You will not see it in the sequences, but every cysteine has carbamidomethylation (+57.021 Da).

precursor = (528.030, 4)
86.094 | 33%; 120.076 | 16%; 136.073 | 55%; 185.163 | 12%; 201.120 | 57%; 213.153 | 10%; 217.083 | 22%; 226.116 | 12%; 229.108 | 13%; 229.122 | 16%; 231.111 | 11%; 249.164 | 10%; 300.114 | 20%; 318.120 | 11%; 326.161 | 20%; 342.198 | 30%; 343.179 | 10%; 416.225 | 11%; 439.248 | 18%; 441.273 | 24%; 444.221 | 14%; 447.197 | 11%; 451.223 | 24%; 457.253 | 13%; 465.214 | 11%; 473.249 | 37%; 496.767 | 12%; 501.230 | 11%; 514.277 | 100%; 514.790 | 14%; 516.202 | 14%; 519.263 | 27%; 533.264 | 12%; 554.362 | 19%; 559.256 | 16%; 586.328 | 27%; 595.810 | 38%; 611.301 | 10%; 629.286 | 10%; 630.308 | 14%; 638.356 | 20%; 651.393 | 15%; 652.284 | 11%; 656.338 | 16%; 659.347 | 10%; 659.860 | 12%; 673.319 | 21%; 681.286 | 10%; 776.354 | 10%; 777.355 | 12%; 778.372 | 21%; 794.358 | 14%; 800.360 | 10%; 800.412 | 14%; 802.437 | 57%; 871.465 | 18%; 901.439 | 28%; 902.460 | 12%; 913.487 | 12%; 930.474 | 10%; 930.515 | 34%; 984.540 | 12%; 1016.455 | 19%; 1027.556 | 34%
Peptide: DILVLPLDLTDTGSHEAATK (fairly high)
Calculated monoisotopic mass: 2108.1001 Da
Matched intensity: 28%
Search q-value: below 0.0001
Protein match: Dehydrogenase/reductase SDR family member 7 (DHRS7, Q9Y394)
Location: 104-123
Species: Homo sapiens
Measured neutral mass: 2108.091 Da
Identified fragments:
| m/z | ion |
|---|---|
| 86.094 | Imm-L/I |
| 201.120 | a2 |
| 229.122 | b2 |
| 342.198 | b3 |
| 441.273 | b4 |
| 451.223 | y9++ |
| 519.263 | y15+++ |
| 554.362 | b5 |
| 559.256 | y11++ |
| 656.338 | y6 |
| 673.319 | y13++ |
| 778.372 | y15++ |
| 901.439 | y9 |
| 1016.455 | y10 |

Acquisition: The sample was taken from Homo sapiens. Tryptic digest of 4 µg cell lysate injected directly on a 2 m, 100 µm i.d. monolithic silica C18 capillary column; 8 h gradient at 500 nL/min; TripleTOF 5600; UniProt search, 1% FDR. Proteolytic enzyme: trypsin. The mass spectrometer used for acquisition was TripleTOF 5600.